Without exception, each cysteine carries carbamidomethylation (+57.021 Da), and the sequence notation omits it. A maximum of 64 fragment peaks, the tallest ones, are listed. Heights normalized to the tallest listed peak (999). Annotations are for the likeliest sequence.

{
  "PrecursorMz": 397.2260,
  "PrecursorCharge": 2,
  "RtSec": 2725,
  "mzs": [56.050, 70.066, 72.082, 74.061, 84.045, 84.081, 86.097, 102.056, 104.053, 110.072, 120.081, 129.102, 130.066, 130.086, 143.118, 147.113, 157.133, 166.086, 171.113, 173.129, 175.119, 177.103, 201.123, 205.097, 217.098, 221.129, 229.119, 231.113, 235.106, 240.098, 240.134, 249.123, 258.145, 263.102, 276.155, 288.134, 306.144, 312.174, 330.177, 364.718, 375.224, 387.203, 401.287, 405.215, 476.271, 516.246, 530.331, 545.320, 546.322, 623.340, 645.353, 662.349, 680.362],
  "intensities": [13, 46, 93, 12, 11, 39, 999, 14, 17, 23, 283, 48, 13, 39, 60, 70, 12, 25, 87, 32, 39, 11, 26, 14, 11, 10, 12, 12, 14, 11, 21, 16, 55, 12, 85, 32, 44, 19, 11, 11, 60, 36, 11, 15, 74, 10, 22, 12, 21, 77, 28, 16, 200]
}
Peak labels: y1 (147.113); y2 (276.155); y3 (375.224); y4 (476.271); y5 (623.340); y5++ (312.174); y6 (680.362); b2 (171.113); y1-H2O (129.102); y1-NH3 (130.086); y2-H2O (258.145); y6-H2O (662.349); a2 (143.118); TV-CO internal (173.129); GF-CO internal (177.103); TV internal (201.123); GF internal (205.097); FT-CO internal (221.129); VE internal (229.119); FT-H2O internal (231.113); FT internal (249.123); GFT-H2O internal (288.134); GFT internal (306.144); GFTV internal (405.215); Imm-V (72.082); Imm-T (74.061); Imm-E-H2O (84.045); Imm-K-NH3 (84.081); Imm-L/I (86.097); Imm-E (102.056); Imm-F (120.081)
What it could be:
  LGFTVEK - 0.99
Formula: C37H60N8O11
Monoisotopic mass: 792.4382 Da
Precursor error: -0.9 ppm
Cleavages seen: 6 of 6
Protein match: Phenylalanine--tRNA ligase beta subunit (pheT, A0A9W6GSD9)
Observed mass: 792.437 Da
Order taken from the database: none

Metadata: In terms of species, the sample is from Methylocystis hydrogenophila. Recorded for this sample: strain: SC2; material: cells. Protein cleavage by trypsin. Instrument for these spectra: Q Exactive.